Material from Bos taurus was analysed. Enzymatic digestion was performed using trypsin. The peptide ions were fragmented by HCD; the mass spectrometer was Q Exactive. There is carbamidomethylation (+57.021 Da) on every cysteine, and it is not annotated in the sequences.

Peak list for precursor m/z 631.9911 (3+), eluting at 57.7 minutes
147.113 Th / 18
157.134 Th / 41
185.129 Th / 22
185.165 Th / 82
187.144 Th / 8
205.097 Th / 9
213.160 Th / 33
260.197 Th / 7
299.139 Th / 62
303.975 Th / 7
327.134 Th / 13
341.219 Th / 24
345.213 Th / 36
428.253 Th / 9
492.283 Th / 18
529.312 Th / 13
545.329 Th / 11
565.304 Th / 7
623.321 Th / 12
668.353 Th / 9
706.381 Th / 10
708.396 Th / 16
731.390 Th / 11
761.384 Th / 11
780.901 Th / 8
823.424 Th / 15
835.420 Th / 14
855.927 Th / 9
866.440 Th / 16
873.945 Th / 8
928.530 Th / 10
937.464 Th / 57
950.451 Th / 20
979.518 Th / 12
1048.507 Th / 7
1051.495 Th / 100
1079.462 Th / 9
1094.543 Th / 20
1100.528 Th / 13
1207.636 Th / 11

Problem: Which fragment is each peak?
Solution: 147.113 (y1) | 341.219 (y3) | 428.253 (y4) | 565.304 (y5) | 866.440 (y8) | 979.518 (y9) | 1094.543 (y10) | 1207.636 (y11) | 668.353 (y13++) | 761.384 (y15++) | 185.129 (b2) | 157.134 (a2)

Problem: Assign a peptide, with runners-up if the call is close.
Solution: ALTSGEGALDLSDVHSPPK [99%]
Likely co-fragmented peptide: YYNDYGDIIK (2+), giving 260.197 (y2) | 327.134 (b2) | 545.329 (y5) | 708.396 (y6) | 823.424 (y7) | 937.464 (y8) | 1100.528 (y9)